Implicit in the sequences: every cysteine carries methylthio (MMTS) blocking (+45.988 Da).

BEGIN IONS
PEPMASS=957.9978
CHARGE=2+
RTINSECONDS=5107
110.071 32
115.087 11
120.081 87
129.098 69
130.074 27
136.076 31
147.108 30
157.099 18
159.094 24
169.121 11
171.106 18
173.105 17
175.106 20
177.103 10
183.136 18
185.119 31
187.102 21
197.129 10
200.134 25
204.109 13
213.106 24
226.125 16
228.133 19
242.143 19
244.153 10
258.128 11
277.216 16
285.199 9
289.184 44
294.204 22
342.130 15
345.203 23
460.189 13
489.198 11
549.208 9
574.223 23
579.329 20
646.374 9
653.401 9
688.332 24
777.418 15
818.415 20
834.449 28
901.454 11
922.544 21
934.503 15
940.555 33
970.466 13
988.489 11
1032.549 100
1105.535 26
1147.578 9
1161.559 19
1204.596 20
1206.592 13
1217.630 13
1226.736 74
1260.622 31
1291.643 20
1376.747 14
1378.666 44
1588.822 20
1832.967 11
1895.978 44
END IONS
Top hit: NIVSQIVDLDGIWEGTR
Confidence: 0.90
Could also be: -
Theoretical neutral mass: 1913.9847 Da; Matched intensity: 9%; Bonds covered: 5 of 16; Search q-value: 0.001; Precursor neutral mass: 1913.981 Da; Order not fixed by the main ion series: N1-I2, S4-I6, D8-D10, G11-R17
Ions assigned:
imm W: 159.094
b2: 228.133
y7: 818.415
y10: 1161.559
y11: 1260.622
y14: 1588.822

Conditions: Species sampled: Acipenser baerii. Sample details: material: seminal plasma; treatment: LH-RH injection. The peptides result from digestion with trypsin. Recorded on Orbitrap Exploris 480.